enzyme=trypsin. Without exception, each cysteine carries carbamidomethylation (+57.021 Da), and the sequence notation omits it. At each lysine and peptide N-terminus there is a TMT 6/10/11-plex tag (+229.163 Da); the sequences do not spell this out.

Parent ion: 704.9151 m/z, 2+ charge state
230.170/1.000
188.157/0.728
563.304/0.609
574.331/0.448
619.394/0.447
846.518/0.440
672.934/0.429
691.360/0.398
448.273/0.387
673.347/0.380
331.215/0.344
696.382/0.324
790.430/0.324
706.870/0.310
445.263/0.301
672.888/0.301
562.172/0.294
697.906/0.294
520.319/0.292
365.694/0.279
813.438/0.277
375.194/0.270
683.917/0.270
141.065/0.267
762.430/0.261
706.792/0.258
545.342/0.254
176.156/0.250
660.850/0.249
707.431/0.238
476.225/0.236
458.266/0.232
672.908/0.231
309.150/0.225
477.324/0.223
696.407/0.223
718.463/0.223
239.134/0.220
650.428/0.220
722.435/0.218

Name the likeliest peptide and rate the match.
FADQVVGSK
Reliability: near certain, 98%
Alternatives: none close

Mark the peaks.
230.170 cleaved tag | 448.273 b2 | 520.319 y3 | 563.304 b3 | 619.394 y4 | 673.347 b4-H2O | 691.360 b4 | 696.407 p-NH3++ | 718.463 y5 | 762.430 a5 | 790.430 b5 | 846.518 y6

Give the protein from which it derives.
Thioredoxin domain-containing protein (HaLaN_13857, A0A699ZEF3, Haematococcus lacustris), residues 198 to 206.

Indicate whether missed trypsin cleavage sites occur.
Missed cleavages: none.

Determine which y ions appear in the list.
y3, y4, y5 and y6.